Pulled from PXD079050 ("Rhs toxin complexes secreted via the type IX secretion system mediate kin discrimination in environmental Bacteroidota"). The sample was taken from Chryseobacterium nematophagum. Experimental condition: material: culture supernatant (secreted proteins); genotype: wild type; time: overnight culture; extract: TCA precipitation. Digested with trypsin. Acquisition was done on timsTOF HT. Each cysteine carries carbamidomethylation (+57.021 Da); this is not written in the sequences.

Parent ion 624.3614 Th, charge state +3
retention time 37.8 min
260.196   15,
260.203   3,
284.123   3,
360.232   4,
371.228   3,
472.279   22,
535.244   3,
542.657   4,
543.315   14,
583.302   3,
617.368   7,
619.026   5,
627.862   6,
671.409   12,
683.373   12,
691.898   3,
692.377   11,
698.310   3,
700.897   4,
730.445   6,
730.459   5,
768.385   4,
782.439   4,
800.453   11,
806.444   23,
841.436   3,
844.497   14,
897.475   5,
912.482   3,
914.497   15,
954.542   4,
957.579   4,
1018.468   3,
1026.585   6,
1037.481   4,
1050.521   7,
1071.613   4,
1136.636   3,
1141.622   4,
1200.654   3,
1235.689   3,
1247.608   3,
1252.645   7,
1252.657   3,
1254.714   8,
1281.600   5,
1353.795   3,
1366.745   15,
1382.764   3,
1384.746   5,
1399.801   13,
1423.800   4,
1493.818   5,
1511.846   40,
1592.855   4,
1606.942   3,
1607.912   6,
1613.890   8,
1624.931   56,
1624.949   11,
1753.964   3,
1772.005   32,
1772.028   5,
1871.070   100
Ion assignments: 260.196 -> y2 | 284.123 -> internal APD | 360.232 -> b3 | 371.228 -> internal IKE | 472.279 -> y4 | 543.315 -> y5 | 617.368 -> b5 | 627.862 -> y11^2 | 671.409 -> y6 | 683.373 -> y12-H2O^2 | 691.898 -> b12-NH3^2 | 692.377 -> y12^2 | 730.445 -> b6 | 782.439 -> y7-H2O | 800.453 -> y7 | 806.444 -> b14^2 | 844.497 -> b7 | 897.475 -> y8-NH3 | 914.497 -> y8 | 957.579 -> b8 | 1071.613 -> b9 | 1141.622 -> y10 | 1200.654 -> b10 | 1254.714 -> y11 | 1366.745 -> y12-NH3 | 1382.764 -> b12-NH3 | 1399.801 -> b12 | 1493.818 -> y13-H2O | 1511.846 -> y13 | 1606.942 -> y14-H2O | 1607.912 -> y14-NH3 | 1624.931 -> y14 | 1753.964 -> y15-H2O | 1772.005 -> y15 | 1871.070 -> precursor
Peptide matches:
* VFIKELNLNEKAPDIK (confidence 0.99)
Modifications: none
Formula: C86H143N21O25
Matched intensity: 79%
Bond coverage: 13 of 15
Observed mass: 1870.062 Da
Order not fixed by the main ion series: P13-D14, I15-K16